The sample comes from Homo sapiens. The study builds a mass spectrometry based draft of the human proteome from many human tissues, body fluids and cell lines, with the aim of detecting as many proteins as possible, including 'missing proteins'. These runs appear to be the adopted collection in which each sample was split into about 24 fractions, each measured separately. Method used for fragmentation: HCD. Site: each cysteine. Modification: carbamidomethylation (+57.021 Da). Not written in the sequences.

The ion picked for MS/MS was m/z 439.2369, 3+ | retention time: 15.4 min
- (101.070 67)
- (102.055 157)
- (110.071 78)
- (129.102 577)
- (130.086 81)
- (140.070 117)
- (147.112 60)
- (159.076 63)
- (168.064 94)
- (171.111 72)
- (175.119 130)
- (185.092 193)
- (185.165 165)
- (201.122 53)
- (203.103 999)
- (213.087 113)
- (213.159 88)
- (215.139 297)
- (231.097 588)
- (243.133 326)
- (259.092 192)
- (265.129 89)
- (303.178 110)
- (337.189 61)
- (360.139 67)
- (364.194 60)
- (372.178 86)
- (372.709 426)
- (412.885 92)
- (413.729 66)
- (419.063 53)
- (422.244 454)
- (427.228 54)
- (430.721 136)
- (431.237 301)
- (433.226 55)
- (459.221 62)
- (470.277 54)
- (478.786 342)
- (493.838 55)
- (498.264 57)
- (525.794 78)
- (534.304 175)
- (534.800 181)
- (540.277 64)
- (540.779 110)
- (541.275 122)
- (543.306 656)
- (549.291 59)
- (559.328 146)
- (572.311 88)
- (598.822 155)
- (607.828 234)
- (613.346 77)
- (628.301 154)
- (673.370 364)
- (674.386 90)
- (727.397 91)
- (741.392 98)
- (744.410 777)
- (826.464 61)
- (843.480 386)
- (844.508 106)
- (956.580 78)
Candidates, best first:
#1 TEELVANKQQR	99%
Elemental formula: C54H94N18O20; Share of listed intensity explained: 71%; Bonds covered: 10 of 10; Protein's organism: Homo sapiens; Neutral mass: 1314.689 Da; Stretches of unproven order: none
Fragment assignments:
- (101.070 67) imm. Q
- (102.055 157) imm. E
- (110.071 78) unassigned
- (129.102 577) unassigned
- (130.086 81) unassigned
- (140.070 117) unassigned
- (147.112 60) unassigned
- (159.076 63) unassigned
- (168.064 94) unassigned
- (171.111 72) int(VA)
- (175.119 130) y1
- (185.092 193) unassigned
- (185.165 165) int(LV-CO)
- (201.122 53) unassigned
- (203.103 999) a2
- (213.087 113) b2-H2O
- (213.159 88) int(LV)
- (215.139 297) int(EL-CO)
- (231.097 588) b2
- (243.133 326) int(EL)
- (259.092 192) int(EE)
- (265.129 89) unassigned
- (303.178 110) y2
- (337.189 61) y5^2
- (360.139 67) b3
- (364.194 60) y6-NH3^2
- (372.178 86) int(EEL)
- (372.709 426) y6^2
- (412.885 92) unassigned
- (413.729 66) y7-NH3^2
- (419.063 53) unassigned
- (422.244 454) y7^2
- (427.228 54) unassigned
- (430.721 136) unassigned
- (431.237 301) y3
- (433.226 55) unassigned
- (459.221 62) unassigned
- (470.277 54) y8-NH3^2
- (478.786 342) y8^2
- (493.838 55) unassigned
- (498.264 57) b9-H2O^2
- (525.794 78) unassigned
- (534.304 175) y9-H2O^2
- (534.800 181) unassigned
- (540.277 64) unassigned
- (540.779 110) unassigned
- (541.275 122) unassigned
- (543.306 656) y9^2
- (549.291 59) unassigned
- (559.328 146) y4
- (572.311 88) unassigned
- (598.822 155) y10-H2O^2
- (607.828 234) y10^2
- (613.346 77) unassigned
- (628.301 154) unassigned
- (673.370 364) y5
- (674.386 90) unassigned
- (727.397 91) unassigned
- (741.392 98) unassigned
- (744.410 777) y6
- (826.464 61) unassigned
- (843.480 386) y7
- (844.508 106) unassigned
- (956.580 78) unassigned